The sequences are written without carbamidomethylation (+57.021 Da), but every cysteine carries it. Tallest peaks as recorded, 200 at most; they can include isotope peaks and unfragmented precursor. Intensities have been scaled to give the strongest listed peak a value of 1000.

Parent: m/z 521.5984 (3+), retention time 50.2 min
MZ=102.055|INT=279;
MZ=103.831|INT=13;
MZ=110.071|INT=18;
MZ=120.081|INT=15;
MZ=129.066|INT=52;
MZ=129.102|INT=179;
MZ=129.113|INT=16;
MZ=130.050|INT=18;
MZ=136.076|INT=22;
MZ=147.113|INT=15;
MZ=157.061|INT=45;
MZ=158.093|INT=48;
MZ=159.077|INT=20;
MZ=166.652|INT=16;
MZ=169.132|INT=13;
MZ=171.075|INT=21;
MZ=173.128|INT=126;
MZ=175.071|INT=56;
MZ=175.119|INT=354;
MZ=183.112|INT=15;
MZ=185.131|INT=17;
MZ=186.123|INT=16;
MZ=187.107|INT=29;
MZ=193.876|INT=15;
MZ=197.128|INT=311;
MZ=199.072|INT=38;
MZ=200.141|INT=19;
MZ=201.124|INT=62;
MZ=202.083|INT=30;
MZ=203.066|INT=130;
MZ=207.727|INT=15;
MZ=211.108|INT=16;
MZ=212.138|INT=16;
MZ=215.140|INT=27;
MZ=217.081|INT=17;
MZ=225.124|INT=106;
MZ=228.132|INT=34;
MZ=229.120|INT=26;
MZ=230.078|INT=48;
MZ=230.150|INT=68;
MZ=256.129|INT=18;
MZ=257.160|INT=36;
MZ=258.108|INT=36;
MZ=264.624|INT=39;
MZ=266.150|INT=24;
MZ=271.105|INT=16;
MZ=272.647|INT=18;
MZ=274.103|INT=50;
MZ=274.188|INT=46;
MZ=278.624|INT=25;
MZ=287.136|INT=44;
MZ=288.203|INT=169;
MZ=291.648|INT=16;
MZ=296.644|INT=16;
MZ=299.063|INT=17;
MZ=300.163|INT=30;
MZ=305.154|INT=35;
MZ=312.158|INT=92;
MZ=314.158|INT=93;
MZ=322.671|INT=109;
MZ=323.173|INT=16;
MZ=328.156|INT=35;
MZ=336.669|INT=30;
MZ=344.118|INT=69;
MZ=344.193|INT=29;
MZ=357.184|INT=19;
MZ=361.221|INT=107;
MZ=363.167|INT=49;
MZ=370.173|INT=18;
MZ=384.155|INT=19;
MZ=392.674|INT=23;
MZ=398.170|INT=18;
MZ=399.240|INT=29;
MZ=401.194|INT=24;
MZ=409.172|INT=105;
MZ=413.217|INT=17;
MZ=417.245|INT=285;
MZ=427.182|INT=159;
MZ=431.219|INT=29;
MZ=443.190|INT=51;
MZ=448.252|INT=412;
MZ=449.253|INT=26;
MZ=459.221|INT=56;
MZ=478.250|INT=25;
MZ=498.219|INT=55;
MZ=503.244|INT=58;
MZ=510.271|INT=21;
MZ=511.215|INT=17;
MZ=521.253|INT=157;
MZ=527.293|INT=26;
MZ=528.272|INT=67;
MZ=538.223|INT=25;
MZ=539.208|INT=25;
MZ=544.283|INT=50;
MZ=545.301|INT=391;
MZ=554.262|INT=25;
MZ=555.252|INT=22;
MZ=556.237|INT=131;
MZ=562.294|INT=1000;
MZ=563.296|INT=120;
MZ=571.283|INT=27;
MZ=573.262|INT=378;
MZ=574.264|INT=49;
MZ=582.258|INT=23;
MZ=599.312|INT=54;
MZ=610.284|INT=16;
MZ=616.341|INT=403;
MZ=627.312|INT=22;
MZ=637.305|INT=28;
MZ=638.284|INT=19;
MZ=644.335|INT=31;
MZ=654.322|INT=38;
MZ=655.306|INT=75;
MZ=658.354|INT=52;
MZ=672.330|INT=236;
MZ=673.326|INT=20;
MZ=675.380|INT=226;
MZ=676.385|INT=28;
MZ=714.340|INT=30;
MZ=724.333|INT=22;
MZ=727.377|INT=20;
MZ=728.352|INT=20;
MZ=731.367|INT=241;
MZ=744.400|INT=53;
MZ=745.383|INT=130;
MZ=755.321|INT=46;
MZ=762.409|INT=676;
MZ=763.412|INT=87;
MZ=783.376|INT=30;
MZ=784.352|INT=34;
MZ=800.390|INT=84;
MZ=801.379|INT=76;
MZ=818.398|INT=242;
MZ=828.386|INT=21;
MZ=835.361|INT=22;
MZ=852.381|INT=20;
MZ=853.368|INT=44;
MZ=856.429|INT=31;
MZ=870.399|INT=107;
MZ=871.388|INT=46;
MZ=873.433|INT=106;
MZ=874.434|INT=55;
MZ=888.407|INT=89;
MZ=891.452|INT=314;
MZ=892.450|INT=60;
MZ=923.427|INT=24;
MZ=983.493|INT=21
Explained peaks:
102.06: imm(E)
129.11: imm(R)
157.06: internal-SS-H2O
158.09: y1-NH3+
173.13: internal-SL-CO
175.07: internal-SS
175.12: y1+
183.11: internal-SL-H2O
187.11: internal-SV
199.07: internal-ES-H2O
200.14: internal-LN-CO
201.12: internal-SL
202.08: internal-NS
211.11: internal-VE-H2O
212.14: b2-H2O+
217.08: internal-ES
228.13: internal-LN
229.12: internal-VE
230.08: internal-ND
230.15: b2+
257.16: y2-NH3+
272.65: y5-H2O++
274.19: y2+
278.62: b5-NH3++
287.14: b5++
328.16: b6-NH3++
336.67: b6++
344.12: internal-NDN
344.19: b3+
361.22: y3+
392.67: b7-NH3++
401.19: b7++
431.22: y4-NH3+
443.19: internal-NDNV
448.25: y4+
449.25: y4+ 13C
459.22: b4+
544.28: y5-H2O+
555.25: b5-H2O+
556.24: b5-NH3+
562.29: y5+
563.30: y5+ 13C
573.26: b5+
574.26: b5+ 13C
644.34: a6+
654.32: b6-H2O+
655.31: b6-NH3+
658.35: y6-NH3+
672.33: b6+
675.38: y6+
676.39: y6+ 13C
731.37: y13++
744.40: y7-H2O+
745.38: y7-NH3+
762.41: y7+
763.41: y7+ 13C
784.35: b7-NH3+
801.38: b7+
870.40: b8-H2O+
871.39: b8-NH3+
873.43: y8-H2O+
874.43: y8-H2O+ 13C
888.41: b8+
891.45: y8+
892.45: y8+ 13C
983.49: b9-H2O+
Rank 1: TKNDNVESLNSSVR
Confidence: near certain
Modified residues: none
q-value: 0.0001
Protein match: Large ribosomal subunit protein mL43 (MRPL51, Q06090)
Location: 113-126
Species: Saccharomyces cerevisiae

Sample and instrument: This sample is of Saccharomyces cerevisiae origin. Digestion: trypsin. Analysis was carried out on Orbitrap Exploris 480.